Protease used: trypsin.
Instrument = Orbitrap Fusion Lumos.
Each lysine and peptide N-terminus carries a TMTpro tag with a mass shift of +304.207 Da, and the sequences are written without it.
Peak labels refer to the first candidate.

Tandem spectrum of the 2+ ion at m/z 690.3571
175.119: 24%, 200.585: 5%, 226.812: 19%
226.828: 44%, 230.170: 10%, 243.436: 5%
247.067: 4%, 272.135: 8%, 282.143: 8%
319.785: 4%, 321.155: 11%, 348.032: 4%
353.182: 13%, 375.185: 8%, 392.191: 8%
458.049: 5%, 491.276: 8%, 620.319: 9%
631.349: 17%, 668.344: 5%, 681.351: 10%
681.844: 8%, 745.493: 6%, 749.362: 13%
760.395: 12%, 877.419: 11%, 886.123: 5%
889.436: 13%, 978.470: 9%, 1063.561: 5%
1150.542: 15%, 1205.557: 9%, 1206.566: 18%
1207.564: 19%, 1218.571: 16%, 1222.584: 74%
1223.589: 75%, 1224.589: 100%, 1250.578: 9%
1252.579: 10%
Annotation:
  175.119 y_1
  631.349 y_5
  760.395 y_6
  889.436 y_7
  491.276 b_2
  620.319 b_3
  749.362 b_4
  877.419 b_5
  978.470 b_6
  272.135 y_2-NH3
  681.351 prec-H2O++
  681.844 prec-NH3++
Proposed peptides:
1) GEEEQTLNR	0.99
PTMs: only the fixed ones | Formula: C50[13C]7H95N15[15N]2O22 | Error: -1.2 ppm | Bond coverage: 6 of 8 | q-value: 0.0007 | Precursor neutral mass: 1378.700 Da | Order not fixed by the main ion series: G1-E2, L7-N8